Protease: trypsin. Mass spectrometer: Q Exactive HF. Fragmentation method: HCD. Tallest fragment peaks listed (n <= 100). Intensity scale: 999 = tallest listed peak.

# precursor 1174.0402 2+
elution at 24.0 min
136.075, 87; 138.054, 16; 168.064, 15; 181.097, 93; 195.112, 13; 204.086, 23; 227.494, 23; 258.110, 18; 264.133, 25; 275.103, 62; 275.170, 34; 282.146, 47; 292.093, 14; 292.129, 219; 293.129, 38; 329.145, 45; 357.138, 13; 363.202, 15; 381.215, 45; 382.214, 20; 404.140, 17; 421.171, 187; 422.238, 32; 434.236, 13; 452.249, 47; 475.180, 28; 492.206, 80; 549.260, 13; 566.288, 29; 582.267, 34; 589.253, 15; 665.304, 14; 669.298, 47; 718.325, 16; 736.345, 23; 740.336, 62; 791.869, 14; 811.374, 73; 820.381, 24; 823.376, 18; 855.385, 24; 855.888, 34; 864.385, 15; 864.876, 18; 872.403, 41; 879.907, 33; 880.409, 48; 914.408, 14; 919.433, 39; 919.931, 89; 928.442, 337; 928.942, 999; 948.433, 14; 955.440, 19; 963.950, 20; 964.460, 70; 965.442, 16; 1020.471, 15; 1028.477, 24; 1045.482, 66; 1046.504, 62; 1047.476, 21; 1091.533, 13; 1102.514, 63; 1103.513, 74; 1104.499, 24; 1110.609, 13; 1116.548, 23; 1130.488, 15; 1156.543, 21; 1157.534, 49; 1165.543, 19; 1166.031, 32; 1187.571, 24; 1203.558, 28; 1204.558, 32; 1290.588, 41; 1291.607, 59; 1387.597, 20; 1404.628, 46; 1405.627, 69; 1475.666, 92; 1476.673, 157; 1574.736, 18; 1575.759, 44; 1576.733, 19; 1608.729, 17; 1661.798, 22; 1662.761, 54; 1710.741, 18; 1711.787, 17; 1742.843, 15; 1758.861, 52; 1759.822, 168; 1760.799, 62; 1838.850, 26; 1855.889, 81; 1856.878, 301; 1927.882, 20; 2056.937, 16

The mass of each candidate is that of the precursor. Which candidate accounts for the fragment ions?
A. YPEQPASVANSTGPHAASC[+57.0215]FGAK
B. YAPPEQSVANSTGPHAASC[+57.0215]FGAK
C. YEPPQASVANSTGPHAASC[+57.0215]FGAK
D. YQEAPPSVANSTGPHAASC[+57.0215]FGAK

Option: D; peptide: YQEAPPSVANSTGPHAASC[+57.0215]FGAK. Matches among the b and y ions: 16 for A, 16 for B, 16 for C and 24 for D.

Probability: 99%
Explained peaks: {"Imm-Y": 136.075, "a2": 264.133, "b2-NH3": 275.103, "y3": 275.170, "PPS internal": 282.146, "b2": 292.129, "QEA internal": 329.145, "PPSV internal": 381.215, "b3-NH3": 404.140, "b3": 421.171, "y4": 422.238, "PPSVA internal": 452.249, "b4-NH3": 475.180, "b4": 492.206, "PPSVAN internal": 566.288, "y5": 582.267, "b5": 589.253, "y6": 669.298, "y7": 740.336, "y8": 811.374, "b8-NH3": 855.385, "b8": 872.403, "y18 2+": 879.907, "y18 2+ 13C": 880.409, "y19-H2O 2+": 919.433, "y19-NH3 2+": 919.931, "y19 2+": 928.442, "y9": 948.433, "y20-NH3 2+": 955.440, "y20 2+": 963.950, "y21 2+": 1028.477, "y10": 1045.482, "y11": 1102.514, "y11 13C": 1103.513, "prec-NH3 2+": 1165.543, "y12": 1203.558, "y12 13C": 1204.558, "y13": 1290.588, "y14-NH3": 1387.597, "y14": 1404.628, "y14 13C": 1405.627, "y15": 1475.666, "y15 13C": 1476.673, "y16": 1574.736, "y19-NH3": 1838.850, "y19": 1855.889}